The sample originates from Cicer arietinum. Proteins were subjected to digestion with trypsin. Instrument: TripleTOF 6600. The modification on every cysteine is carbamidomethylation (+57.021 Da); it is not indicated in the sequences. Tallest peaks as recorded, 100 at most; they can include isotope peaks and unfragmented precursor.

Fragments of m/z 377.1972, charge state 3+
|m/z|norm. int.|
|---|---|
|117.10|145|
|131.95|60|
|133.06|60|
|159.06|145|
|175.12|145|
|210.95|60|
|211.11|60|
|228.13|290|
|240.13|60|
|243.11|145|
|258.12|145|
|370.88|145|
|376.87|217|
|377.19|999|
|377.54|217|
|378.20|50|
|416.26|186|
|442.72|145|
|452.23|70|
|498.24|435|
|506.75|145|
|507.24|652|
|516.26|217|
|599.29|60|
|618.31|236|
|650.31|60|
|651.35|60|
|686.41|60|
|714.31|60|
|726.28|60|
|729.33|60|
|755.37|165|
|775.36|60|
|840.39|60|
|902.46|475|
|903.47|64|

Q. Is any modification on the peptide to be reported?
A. Negative.

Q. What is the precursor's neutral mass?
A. 1128.570 Da. Working: subtract the proton mass 1.00728 from the m/z, then multiply by 3.

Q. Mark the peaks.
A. 175.12 = y1 +R | 416.26 = y3 +QL | 755.37 = y6 +HSD | 902.46 = y7 +F | 228.13 = b2 +VQ | 599.29 = b5 +FHS | 442.72 = y7-18(2+) | 506.75 = y8-18(2+) | 507.24 = y8-17(2+) | 211.11 = b2-17 | 377.19 = precursor(3+) | 903.47 = y7+i

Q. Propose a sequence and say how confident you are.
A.
  VQFHSDQLR (0.95)